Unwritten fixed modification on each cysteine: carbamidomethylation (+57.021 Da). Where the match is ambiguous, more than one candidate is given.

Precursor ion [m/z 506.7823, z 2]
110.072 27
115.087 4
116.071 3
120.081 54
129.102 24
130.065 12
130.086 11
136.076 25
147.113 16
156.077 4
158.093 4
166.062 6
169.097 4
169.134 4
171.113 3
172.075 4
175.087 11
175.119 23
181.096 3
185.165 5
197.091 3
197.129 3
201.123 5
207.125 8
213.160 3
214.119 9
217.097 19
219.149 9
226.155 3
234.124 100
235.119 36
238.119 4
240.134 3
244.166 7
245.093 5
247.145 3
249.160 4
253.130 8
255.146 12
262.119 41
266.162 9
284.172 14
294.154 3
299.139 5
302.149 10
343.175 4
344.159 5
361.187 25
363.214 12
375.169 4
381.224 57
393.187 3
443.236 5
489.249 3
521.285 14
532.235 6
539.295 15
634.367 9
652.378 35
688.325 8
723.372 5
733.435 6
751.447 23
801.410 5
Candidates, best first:
#1 NFVLGTPHK | high, 99%
PTMs: none
Elemental formula: C47H73N13O12
Bonds covered: 6 of 8
Measured neutral mass: 1011.550 Da
Stretches of unproven order: N1-F2, G5-T6
Fragment ions: 110.072 imm. H | 120.081 imm. F | 129.102 y1-H2O | 130.086 y1-NH3 | 147.113 y1 | 171.113 internal LG | 185.165 internal VL-CO | 207.125 internal PH-CO | 213.160 internal VL | 219.149 internal FV-CO | 234.124 a2 | 235.119 internal PH | 245.093 b2-NH3 | 247.145 internal FV | 262.119 b2 | 266.162 y2-H2O | 284.172 y2 | 343.175 b3-H2O | 344.159 b3-NH3 | 361.187 b3 | 363.214 y3-H2O | 381.224 y3 | 393.187 internal GTPH | 521.285 y5-H2O | 539.295 y5 | 634.367 y6-H2O | 652.378 y6 | 733.435 y7-H2O | 751.447 y7

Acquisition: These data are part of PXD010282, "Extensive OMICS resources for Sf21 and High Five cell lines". Organisms in this study: Spodoptera frugiperda and Trichoplusia ni. Recorded for this sample: strain: Sf21; material: cells; extract: tryptic peptides, high pH reversed-phase prefractionated; method: MaxQuant Andromeda peak list, HCD FTMS. enzyme=trypsin. Note that fragments of known charge are reported as if singly charged.